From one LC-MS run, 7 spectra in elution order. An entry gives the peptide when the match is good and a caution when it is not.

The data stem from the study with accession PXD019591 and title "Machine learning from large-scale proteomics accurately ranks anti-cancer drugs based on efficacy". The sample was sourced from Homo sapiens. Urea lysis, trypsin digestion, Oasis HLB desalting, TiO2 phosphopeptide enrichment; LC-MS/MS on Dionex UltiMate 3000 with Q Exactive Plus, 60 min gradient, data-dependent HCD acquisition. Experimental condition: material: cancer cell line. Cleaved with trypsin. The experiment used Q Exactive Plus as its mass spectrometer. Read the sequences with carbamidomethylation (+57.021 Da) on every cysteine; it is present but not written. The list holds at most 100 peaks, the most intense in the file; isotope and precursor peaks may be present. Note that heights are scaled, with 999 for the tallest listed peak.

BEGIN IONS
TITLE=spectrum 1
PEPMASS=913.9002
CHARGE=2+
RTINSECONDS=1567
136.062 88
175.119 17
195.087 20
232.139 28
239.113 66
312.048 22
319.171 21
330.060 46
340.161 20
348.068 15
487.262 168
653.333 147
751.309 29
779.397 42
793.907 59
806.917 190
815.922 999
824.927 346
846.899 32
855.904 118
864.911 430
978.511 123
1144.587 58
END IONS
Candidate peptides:
  THTTALAGRS[+79.9663]PS[+79.9663]PASGR, highly likely
  THTT[+79.9663]ALAGRSPS[+79.9663]PASGR, less likely
Modifications: phosphorylation on S10 and phosphorylation on S12 | Calculated mass: 1825.7873 Da | Cleavages seen: 7 of 16 | Source protein: Serine/arginine repetitive matrix protein 2 (SRRM2, Q9UQ35) | Organism: Homo sapiens
Identified fragments (first sequence):
mz,ion
864.911,precursor-98^2
487.262,y5
653.333,y7-98
978.511,b10-98
239.113,b2
751.309,y7
232.139,y2
319.171,y3
340.161,b3
175.119,y1

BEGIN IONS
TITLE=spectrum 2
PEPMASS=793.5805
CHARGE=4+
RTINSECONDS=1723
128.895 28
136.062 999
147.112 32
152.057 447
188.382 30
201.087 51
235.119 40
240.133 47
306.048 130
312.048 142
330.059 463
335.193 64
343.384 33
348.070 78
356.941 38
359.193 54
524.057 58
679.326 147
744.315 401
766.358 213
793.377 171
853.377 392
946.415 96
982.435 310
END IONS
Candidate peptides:
  GSLTPHPAACDKDGQTDS[+79.9663]AAEESSSQETSK, about even
  GSLTPHPAACDKDGQT[+79.9663]DSAAEESSSQETSK, less likely
  GSLT[+79.9663]PHPAACDKDGQTDSAAEESSSQETSK, less likely
  GS[+79.9663]LTPHPAACDKDGQTDSAAEESSSQETSK, less likely
Source protein: Peregrin (BRPF1, P55201) | Organism: Homo sapiens
Identified fragments (first sequence):
mz,ion
982.435,y9
766.358,y7
679.326,y6
946.415,b19-98^2
335.193,y3
359.193,b4
240.133,b3-18
147.112,y1

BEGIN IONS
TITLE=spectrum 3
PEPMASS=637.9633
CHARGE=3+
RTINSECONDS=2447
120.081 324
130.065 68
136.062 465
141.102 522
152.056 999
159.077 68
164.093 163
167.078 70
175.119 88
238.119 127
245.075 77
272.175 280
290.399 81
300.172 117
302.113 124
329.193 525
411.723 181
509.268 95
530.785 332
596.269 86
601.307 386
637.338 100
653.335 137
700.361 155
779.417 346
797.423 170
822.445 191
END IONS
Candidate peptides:
  IWDPTPSHTPAGAAT[+79.9663]PGR, about even
  IWDPTPSHT[+79.9663]PAGAATPGR, less likely
Source protein: Splicing factor 3B subunit 1 (SF3B1, O75533) | Organism: Homo sapiens
Identified fragments (first sequence):
mz,ion
329.193,y3
601.307,y13-98^2
779.417,y9-98
272.175,a2
700.361,y15-98^2
300.172,b2
509.268,y11-98^2
175.119,y1

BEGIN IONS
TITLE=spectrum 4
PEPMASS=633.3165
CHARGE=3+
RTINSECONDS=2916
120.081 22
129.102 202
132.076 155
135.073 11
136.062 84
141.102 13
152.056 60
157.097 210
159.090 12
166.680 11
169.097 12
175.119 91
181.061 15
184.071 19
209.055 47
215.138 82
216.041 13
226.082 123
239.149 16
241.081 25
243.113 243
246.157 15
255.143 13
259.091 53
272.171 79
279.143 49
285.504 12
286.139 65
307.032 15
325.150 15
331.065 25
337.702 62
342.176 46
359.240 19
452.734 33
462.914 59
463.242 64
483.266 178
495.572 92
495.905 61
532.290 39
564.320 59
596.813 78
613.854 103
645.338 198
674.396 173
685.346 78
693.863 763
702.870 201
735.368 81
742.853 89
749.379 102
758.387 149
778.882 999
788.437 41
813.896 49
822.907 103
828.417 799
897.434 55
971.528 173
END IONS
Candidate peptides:
  NQVSY[+79.9663]VRPAEPAFLAR, almost certain
Modifications: phosphorylation on Y5 | Calculated mass: 1896.9247 Da | Cleavages seen: 10 of 15 | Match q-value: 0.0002 | Source protein: Uncharacterized protein KIAA1143 (KIAA1143, Q96AT1) | Organism: Homo sapiens
Identified fragments:
mz,ion
778.882,y13^2
828.417,y14^2
674.396,y6
971.528,y9
226.082,b2-17
613.854,y11^2
175.119,y1
735.368,y12^2
337.702,y6^2
564.320,y10^2
342.176,b3
120.081,Imm-F
359.240,y3
325.150,b3-17
246.157,y2
216.041,Imm-Y(ph)
141.102,int(PA-28)
169.097,int(PA)

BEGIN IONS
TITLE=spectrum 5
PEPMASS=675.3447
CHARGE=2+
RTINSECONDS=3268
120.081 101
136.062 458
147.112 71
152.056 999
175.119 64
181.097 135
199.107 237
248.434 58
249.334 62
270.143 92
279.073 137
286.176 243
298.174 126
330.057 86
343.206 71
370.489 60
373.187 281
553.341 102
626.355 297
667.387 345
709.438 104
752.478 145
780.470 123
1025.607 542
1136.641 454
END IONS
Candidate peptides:
  RVSPLNLSSVT[+79.9663]P, highly likely
Modifications: phosphorylation on T11 | Calculated mass: 1348.6752 Da | Cleavages seen: 4 of 11 | Source protein: Cell division cycle protein 23 homolog (CDC23, Q9UJX2) | Organism: Homo sapiens
Identified fragments:
mz,ion
1136.641,b11-98
667.387,b6
626.355,precursor-98^2
199.107,y2-98
752.478,a7
279.073,y2-18
298.174,y3-98
780.470,b7
553.341,b5
343.206,b3

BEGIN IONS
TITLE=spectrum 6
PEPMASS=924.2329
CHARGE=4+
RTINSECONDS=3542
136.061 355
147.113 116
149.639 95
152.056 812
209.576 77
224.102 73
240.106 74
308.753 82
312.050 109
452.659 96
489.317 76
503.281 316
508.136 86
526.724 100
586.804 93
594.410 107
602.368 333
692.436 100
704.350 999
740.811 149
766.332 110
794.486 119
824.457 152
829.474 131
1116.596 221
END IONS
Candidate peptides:
  RKPVLPALTINPTIAEGPS[+79.9663]PTSEGASEANLVDLQK, less likely
  RKPVLPALT[+79.9663]INPTIAEGPSPTSEGASEANLVDLQK, less likely
  RKPVLPALTINPTIAEGPSPTS[+79.9663]EGASEANLVDLQK, less likely
  RKPVLPALTINPT[+79.9663]IAEGPSPTSEGASEANLVDLQK, less likely
Identified fragments (first sequence):
mz,ion
503.281,y4
1116.596,y10
829.474,y7
147.113,y1
594.410,b5
692.436,b13-18^2

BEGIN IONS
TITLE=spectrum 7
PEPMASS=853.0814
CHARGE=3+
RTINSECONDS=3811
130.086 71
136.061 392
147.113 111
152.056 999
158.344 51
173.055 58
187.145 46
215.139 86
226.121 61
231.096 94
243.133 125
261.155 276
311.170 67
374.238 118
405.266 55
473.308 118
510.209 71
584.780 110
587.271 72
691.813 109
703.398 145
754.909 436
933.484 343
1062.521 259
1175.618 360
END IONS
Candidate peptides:
  LTQTS[+79.9663]STEQLNVLETETEVLNK, less likely
  LTQTSS[+79.9663]TEQLNVLETETEVLNK, less likely
  LTQT[+79.9663]SSTEQLNVLETETEVLNK, less likely
  LTQTSST[+79.9663]EQLNVLETETEVLNK, less likely
Source protein: WD repeat-containing protein 44 (WDR44, Q5JSH3) | Organism: Homo sapiens
Identified fragments (first sequence):
mz,ion
1175.618,y10
933.484,y8
261.155,y2
1062.521,y9
703.398,y6
243.133,int(LE)
473.308,y4
374.238,y3
147.113,y1
231.096,int(TE)
215.139,b2
130.086,y1-17
187.145,a2